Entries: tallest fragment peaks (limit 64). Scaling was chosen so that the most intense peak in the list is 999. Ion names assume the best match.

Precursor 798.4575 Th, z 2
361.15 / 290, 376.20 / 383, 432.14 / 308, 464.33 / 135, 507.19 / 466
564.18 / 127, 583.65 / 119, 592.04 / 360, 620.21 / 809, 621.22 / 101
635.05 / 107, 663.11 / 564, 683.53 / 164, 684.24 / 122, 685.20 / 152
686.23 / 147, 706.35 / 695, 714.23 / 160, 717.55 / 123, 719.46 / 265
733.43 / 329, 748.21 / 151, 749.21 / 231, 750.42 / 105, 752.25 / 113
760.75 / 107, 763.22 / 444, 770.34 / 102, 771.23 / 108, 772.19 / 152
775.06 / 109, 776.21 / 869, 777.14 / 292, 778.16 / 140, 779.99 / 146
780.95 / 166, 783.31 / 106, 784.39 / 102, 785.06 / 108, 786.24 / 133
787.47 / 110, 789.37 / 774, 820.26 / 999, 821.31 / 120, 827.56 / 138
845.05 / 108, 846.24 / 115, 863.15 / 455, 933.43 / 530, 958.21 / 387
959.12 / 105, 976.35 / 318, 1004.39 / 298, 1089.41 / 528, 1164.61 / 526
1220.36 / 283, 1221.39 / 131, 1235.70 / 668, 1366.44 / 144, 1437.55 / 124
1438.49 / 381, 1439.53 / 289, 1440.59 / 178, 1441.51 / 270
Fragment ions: 820.26: y5 | 776.21: b5 | 620.21: y3 | 789.37: precursor-H2O(2+) | 1235.70: y9 | 663.11: b4 | 933.43: y6 | 1089.41: b8 | 1164.61: y8 | 507.19: y2 | 863.15: b6 | 376.20: y1 | 592.04: b3 | 733.43: y4 | 976.35: b7 | 432.14: b2 | 1004.39: y7 | 777.14: b5 isotope | 361.15: b1 | 1220.36: b9 | 1221.39: b9 isotope | 564.18: a3 | 821.31: y5 isotope | 635.05: a4 | 621.22: y3 isotope
Best match: [TMT6plex]-MAC[Carbamidomethyl]AISILMK[TMT6plex]
Reliability: very strong
Modifications: a TMT 6/10/11-plex tag on the N-terminus, carbamidomethylation on C3 and a TMT 6/10/11-plex tag on K10; Formula: C64[13C]8H128N14[15N]2O17S3; Monoisotopic mass: 1594.9015 Da; Mass error: -0.6 ppm; Backbone bonds with an ion: 9 of 9; Protein: L-lactate dehydrogenase A chain (Ldha, P06151); Taxon: Mus musculus; Observed mass: 1594.900 Da; Specificity: one end was not made by the enzyme; Order not shown by the fragments: none

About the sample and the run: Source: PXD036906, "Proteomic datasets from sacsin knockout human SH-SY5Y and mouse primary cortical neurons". The sample analysed here came from Mus musculus. Proteolysis: trypsin. The technique used to fragment the peptides was CID. Low-resolution MS/MS; allow 0.5 m/z on fragment masses.